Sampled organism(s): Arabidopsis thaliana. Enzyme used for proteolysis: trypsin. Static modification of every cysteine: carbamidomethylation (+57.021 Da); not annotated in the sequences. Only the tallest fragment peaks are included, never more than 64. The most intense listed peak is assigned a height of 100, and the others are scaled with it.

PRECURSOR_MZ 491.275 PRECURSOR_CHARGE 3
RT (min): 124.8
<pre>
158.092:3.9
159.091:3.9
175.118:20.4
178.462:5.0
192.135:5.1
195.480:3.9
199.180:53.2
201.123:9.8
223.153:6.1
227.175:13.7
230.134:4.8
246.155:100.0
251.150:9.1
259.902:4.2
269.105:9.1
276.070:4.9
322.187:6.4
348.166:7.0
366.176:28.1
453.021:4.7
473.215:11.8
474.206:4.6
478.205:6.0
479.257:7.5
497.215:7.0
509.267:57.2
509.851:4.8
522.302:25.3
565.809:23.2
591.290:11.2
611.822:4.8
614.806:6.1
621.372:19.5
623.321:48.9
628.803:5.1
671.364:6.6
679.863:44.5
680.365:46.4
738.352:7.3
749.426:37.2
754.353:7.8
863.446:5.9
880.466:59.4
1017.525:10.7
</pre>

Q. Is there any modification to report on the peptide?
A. Negative.

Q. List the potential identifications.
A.
1. LLDLHMQVSLFR, probability 0.99

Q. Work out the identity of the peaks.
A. 175.118 [y1], 322.187 [y2], 522.302 [y4], 621.372 [y5], 749.426 [y6], 880.466 [y7], 1017.525 [y8], 509.267 [y8++], 565.809 [y9++], 623.321 [y10++], 679.863 [y11++], 227.175 [b2], 158.092 [y1-NH3], 863.446 [y7-NH3], 614.806 [y10-NH3++], 199.180 [a2], 201.123 [int(SL)], 223.153 [int(LH-CO)], 251.150 [int(LH)], 269.105 [int(HM)], 366.176 [int(DLH)], 479.257 [int(LDLH)], 497.215 [int(DLHM)], 680.365 [y11++ isotope]

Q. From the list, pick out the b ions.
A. b2.

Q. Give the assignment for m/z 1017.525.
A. The peak at m/z 1017.525 is y8: the last 8 residues (HMQVSLFR), charge 1+.

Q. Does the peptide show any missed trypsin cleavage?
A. None.